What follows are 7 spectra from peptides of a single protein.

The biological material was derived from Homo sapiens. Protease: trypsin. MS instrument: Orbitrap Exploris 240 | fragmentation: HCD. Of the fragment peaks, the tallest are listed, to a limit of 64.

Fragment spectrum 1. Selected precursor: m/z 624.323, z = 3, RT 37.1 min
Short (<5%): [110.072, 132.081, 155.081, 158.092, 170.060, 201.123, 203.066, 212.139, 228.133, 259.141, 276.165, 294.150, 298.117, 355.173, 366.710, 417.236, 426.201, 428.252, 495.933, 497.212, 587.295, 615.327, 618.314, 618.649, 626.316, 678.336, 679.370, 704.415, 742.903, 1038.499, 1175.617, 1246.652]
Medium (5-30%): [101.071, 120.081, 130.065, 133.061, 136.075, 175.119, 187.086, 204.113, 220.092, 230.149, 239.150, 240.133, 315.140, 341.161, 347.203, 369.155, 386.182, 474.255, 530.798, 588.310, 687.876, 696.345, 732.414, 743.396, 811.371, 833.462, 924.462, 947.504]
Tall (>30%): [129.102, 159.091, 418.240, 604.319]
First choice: [-17.0265]-QAWQKADINTKWAATR, confident
Marked peaks: 101.07: Q immonium; 155.08: a2; 158.09: y1-NH3; 159.09: W immonium; 175.12: y1; 212.14: int(TK-H2O); 228.13: int(IN); 230.15: int(TK); 259.14: y2-NH3; 276.17: y2; 294.15: y5-NH3++; 341.16: a3; 347.20: y3; 366.71: y6++; 369.16: b3; 386.18: int(AWQ); 417.24: y7++; 418.24: y4; 428.25: int(KADI); 474.26: y8++; 497.21: b4; 530.80: y9++; 587.30: y5-NH3; 588.31: y10++; 604.32: y5; 618.31: p-H2O+++; 618.65: p-NH3+++; 678.34: b6-H2O; 679.37: y12-NH3++; 687.88: y12++; 696.35: b6; 732.41: y6; 742.90: y13-H2O++; 743.40: y13-NH3++; 811.37: b7; 833.46: y7; 924.46: b8; 947.50: y8; 1038.50: b9; 1175.62: y10; 1246.65: y11

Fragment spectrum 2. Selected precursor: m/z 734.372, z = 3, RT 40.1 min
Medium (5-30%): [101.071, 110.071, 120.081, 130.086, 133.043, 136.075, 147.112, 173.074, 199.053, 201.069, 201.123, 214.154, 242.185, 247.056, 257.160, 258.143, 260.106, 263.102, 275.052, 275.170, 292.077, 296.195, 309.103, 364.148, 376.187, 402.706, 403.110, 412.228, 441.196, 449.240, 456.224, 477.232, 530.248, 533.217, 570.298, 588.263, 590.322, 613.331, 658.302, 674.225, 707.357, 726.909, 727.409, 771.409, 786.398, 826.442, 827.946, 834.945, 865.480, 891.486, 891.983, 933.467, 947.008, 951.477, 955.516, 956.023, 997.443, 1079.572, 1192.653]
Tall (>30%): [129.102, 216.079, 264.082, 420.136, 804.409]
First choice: C[+57.0215]MQLTDFILKFPHSAHQK, confident
Marked peaks: 101.07: Q immonium; 110.07: H immonium; 120.08: F immonium; 129.10: y1-H2O; 130.09: y1-NH3; 133.04: a1; 147.11: y1; 242.19: int(LK); 257.16: y2-H2O; 258.14: y2-NH3; 260.11: int(MQ); 263.10: int(DF); 264.08: a2; 275.17: y2; 292.08: b2; 364.15: int(TDF); 376.19: int(DFI); 402.71: y7++; 403.11: b3-NH3; 412.23: y3; 420.14: b3; 477.23: int(LTDF); 530.25: int(PHSAH); 533.22: b4; 570.30: y5; 658.30: int(PHSAHQ); 707.36: y6; 726.91: y12++; 727.41: y12++ iso1; 786.40: y7-H2O; 804.41: y7; 834.95: y14++; 891.49: y15++; 891.98: y15++ iso1; 933.47: y8-H2O; 947.01: y16-NH3++; 951.48: y8; 955.52: y16++; 956.02: y16++ iso1; 1079.57: y9; 1192.65: y10

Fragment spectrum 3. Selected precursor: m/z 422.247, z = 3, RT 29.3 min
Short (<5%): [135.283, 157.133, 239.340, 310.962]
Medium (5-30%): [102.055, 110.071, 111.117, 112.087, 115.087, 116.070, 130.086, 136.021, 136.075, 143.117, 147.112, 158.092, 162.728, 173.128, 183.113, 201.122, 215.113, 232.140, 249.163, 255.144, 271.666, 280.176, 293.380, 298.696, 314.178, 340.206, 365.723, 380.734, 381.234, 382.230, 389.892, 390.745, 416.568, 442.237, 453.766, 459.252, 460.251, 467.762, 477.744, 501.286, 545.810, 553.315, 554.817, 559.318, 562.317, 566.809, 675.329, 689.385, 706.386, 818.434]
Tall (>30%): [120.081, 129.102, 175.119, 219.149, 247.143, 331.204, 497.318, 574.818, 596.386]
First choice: VFRRFVEVGR, confident
Marked peaks: 102.06: E immonium; 112.09: R-NH3 immonium; 120.08: F immonium; 158.09: y1-NH3; 175.12: y1; 215.11: y2-NH3; 219.15: a2; 232.14: y2; 247.14: b2; 271.67: b4-NH3++; 280.18: b4++; 314.18: y3-NH3; 331.20: y3; 416.57: p-NH3+++; 442.24: y4-H2O; 459.25: b7-NH3++; 460.25: y4; 467.76: b7++; 501.29: y8-NH3++; 545.81: b9++; 559.32: y5; 574.82: y9-NH3++; 689.39: b5-NH3; 706.39: y6

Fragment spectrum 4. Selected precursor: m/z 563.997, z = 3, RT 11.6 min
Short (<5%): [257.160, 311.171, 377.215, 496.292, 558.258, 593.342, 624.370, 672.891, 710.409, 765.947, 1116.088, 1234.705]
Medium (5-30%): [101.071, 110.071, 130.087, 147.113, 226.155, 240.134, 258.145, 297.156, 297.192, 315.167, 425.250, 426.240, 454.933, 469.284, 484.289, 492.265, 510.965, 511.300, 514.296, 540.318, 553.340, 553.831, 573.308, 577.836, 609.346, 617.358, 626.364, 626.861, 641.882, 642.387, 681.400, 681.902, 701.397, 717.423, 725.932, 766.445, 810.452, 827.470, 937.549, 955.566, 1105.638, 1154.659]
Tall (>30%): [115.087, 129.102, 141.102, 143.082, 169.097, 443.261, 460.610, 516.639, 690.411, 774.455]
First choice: AAPAPKAQKGQKAPAQK, confident
Marked peaks: 101.07: Q immonium; 115.09: a2; 129.10: y1-H2O; 130.09: y1-NH3; 141.10: int(AP-CO); 143.08: b2; 147.11: y1; 169.10: int(AP); 226.16: int(PK); 240.13: b3; 257.16: y2-H2O; 258.15: y2-NH3; 297.16: int(PAQ); 297.19: int(APK); 311.17: b4; 377.22: y7-NH3++; 425.25: y4-H2O; 426.24: y4-NH3; 443.26: y4; 484.29: y14+++; 514.30: y5; 516.64: y15+++; 540.32: y16+++; 577.84: y11++; 593.34: int(PAPKAQ); 624.37: b13++; 641.88: y12++; 642.39: y6; 672.89: b14++; 681.90: y13-NH3++; 690.41: y13++; 717.42: y14-NH3++; 725.93: y14++; 765.95: y15-NH3++; 766.45: y15-NH3++ iso1; 774.46: y15++; 810.45: y8-NH3; 827.47: y8; 955.57: y9; 1154.66: y11

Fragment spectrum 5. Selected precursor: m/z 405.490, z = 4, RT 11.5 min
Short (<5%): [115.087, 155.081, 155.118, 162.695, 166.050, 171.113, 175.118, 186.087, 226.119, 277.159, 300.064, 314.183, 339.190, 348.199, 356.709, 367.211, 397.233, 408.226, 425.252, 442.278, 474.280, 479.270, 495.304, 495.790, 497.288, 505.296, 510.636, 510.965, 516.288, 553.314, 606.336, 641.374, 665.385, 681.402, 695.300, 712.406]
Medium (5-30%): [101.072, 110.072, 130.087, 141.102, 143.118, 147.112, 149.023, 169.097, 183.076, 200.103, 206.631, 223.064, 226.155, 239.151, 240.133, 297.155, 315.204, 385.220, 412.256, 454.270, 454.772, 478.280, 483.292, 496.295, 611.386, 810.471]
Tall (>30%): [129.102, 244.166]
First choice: AQKGQKAPAQKAPAPK, confident
Marked peaks: 101.07: Q immonium; 129.10: y1-H2O; 130.09: y1-NH3; 147.11: y1; 183.08: b2-NH3; 200.10: b2; 206.63: y4++; 226.16: y2-H2O; 240.13: int(APA); 244.17: y2; 297.16: int(PAQ); 314.18: int(QKG); 315.20: y3; 348.20: b7-NH3++; 356.71: b7++; 367.21: b4-H2O; 385.22: b4; 397.23: y8-NH3++; 412.26: y4; 425.25: int(QKAP); 442.28: int(KGQK); 454.27: y9++; 454.77: y9++ iso1; 483.29: y5; 611.39: y6; 641.37: b6; 712.41: b7

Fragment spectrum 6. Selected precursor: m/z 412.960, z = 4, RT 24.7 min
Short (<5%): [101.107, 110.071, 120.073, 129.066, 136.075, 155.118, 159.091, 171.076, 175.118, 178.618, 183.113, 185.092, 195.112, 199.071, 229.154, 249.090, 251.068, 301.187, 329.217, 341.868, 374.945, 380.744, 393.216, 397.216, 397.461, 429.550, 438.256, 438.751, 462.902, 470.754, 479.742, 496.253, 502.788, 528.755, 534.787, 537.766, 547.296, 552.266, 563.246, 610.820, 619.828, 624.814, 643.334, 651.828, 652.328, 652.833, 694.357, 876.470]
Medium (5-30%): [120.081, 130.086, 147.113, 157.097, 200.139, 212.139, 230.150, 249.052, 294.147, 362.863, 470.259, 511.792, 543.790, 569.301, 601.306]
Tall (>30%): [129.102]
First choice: AKM[+15.9949]TDFDRFKVM[+15.9949]K, confident
Marked peaks: 101.11: K immonium; 120.08: F immonium; 129.10: y1-H2O; 130.09: y1-NH3; 147.11: y1; 183.11: b2-NH3; 200.14: b2; 230.15: y2-CH4SO; 294.15: y2; 329.22: y3-CH4SO; 362.86: y8+++; 393.22: y3; 438.26: y7-CH4SO++; 470.26: y7++; 511.79: y8-CH4SO++; 534.79: y8-H2O++; 543.79: y8++; 547.30: int(DRFK); 563.25: b5; 569.30: y9-CH4SO++; 601.31: y9++; 619.83: y10-CH4SO++; 651.83: y10++; 652.33: y10++ iso1; 652.83: y10++ iso2

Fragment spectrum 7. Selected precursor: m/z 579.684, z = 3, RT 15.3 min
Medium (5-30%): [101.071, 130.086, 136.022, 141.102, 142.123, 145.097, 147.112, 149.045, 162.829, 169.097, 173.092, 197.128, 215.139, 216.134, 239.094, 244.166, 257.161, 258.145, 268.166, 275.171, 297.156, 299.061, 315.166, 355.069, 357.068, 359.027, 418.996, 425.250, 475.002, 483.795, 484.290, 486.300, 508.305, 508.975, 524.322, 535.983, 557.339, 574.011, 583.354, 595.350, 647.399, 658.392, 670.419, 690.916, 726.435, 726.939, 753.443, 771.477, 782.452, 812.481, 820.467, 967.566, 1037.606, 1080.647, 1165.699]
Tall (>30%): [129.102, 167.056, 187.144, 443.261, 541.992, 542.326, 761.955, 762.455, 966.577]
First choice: ITAASKKAPAQKVPAQK, confident
Marked peaks: 101.07: Q immonium; 129.10: y1-H2O; 130.09: y1-NH3; 141.10: int(AP-CO); 145.10: int(TA-CO); 147.11: y1; 169.10: int(AP); 173.09: int(TA); 187.14: a2; 197.13: b2-H2O; 215.14: b2; 216.13: int(SK); 257.16: y2-H2O; 258.15: y2-NH3; 268.17: b3-H2O; 275.17: y2; 297.16: int(PAQ); 425.25: y4-H2O; 443.26: y4; 483.80: y9++; 508.31: y15+++; 524.32: int(PAQKV); 541.99: y16+++; 542.33: y5; 574.01: p-NH3+++; 583.35: y11++; 647.40: y12++; 670.42: y6; 690.92: y13++; 726.44: y14++; 726.94: y14++ iso1; 753.44: y15-NH3++; 761.96: y15++; 762.46: y15++ iso1; 771.48: b8; 812.48: y16++; 966.58: y9; 1037.61: y10; 1165.70: y11

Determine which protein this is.
Large ribosomal subunit protein eL14 (RPL14, P50914).

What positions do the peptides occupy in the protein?
VFRRFVEVGR (2-11), CMQLTDFILKFPHSAHQK (54-71), QAWQKADINTKWAATR (75-90), AKMTDFDRFKVMK (102-114), ITAASKKAPAQKVPAQK (166-182), AAPAPKAQKGQKAPAQK (188-204), AQKGQKAPAQKAPAPK (194-209).

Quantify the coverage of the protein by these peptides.
Sequence coverage is 45% (96 of 215 residues).